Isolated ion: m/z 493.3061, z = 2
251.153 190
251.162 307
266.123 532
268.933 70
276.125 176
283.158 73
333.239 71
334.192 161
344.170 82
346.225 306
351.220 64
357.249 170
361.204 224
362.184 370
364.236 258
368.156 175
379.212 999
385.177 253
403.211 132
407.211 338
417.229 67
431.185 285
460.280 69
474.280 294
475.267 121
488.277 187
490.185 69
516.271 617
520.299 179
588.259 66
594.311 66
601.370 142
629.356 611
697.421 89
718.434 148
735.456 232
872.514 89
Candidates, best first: {"IHQHLLPK": "95%"}
Modified residues: none
Chemical formula: C46H76N14O10
Mass error: +10.9 ppm
Explained intensity: 50%
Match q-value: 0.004
Precursor neutral mass: 984.598 Da
Annotation:
- b(3)+, 379.212
- b(4)+, 516.271
- b(5)+, 629.356
- b(3)-NH3+, 362.184
- int HLL, 364.236
- y(6)+, 735.456
- b(3)-H2O+, 361.204
- b(2)+, 251.153
- a(4)+, 488.277
- y(3)+, 357.249
- y(6)-NH3+, 718.434
- y(7)+, 872.514
- a(3)+, 351.220

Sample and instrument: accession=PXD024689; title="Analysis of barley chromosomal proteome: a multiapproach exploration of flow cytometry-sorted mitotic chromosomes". Sample species: Hordeum vulgare. Experimental condition: strain: Morex. enzyme=trypsin. Measurements were performed with maXis as the instrument.